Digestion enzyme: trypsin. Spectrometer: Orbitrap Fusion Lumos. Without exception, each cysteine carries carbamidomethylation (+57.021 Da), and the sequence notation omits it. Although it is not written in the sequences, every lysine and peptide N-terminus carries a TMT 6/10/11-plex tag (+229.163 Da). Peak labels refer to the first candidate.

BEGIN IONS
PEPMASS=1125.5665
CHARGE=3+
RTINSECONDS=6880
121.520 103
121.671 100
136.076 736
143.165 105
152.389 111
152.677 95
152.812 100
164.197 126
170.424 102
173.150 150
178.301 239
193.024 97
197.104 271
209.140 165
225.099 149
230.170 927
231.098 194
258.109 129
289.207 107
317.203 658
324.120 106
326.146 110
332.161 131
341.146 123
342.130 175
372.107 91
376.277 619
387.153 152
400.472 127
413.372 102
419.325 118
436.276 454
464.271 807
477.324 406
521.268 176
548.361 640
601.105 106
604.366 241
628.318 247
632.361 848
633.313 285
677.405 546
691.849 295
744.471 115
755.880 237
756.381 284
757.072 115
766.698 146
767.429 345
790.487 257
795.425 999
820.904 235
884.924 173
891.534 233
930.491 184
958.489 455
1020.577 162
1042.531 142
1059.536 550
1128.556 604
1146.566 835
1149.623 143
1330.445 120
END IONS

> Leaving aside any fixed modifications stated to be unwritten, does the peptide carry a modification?
None to report.

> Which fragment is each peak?
y1 +K at 376.277 | y2 +T at 477.324 | y3 +A at 548.361 | y4 +E at 677.405 | y5 +I at 790.487 | y6 +T at 891.534 | y7 +E at 1020.577 | y8 +E at 1149.623 | b1 +S at 317.203 | b2 +F at 464.271 | b4 +PA at 632.361 | b5 +Y at 795.425 | b6 +Y at 958.489 | b7 +T at 1059.536 | b8 +S at 1146.566 | b10²⁺ +HV at 691.849 | b11²⁺ +Q at 755.880 | b13²⁺ +EE at 884.924 | b8-H2O at 1128.556 | b9-H2O²⁺ at 633.313 | a1 at 289.207 | a2 at 436.276 | a4 at 604.366 | a5 at 767.429 | a6 at 930.491 | internal-SH-CO at 197.104 | internal-SH at 225.099 | internal-TE at 231.098 | internal-QE at 258.109 | internal-TSH at 326.146 | internal-PAY at 332.161 | internal-QEE at 387.153 | imm. Y at 136.076 | whole tag at 230.170 | b11²⁺ 13C at 756.381

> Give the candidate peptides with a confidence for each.
SFPAYYTSHVQEEQTEVEETIEATK
P(correct): 0.99

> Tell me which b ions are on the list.
b1, b2, b4, b5, b6, b7, b8, b10, b11 and b13.

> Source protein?
Neurofilament light polypeptide (Nefl, P08551), residues 439 to 463.

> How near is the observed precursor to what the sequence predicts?
The deviation from the calculated m/z of 1125.5609 is +5.0 ppm.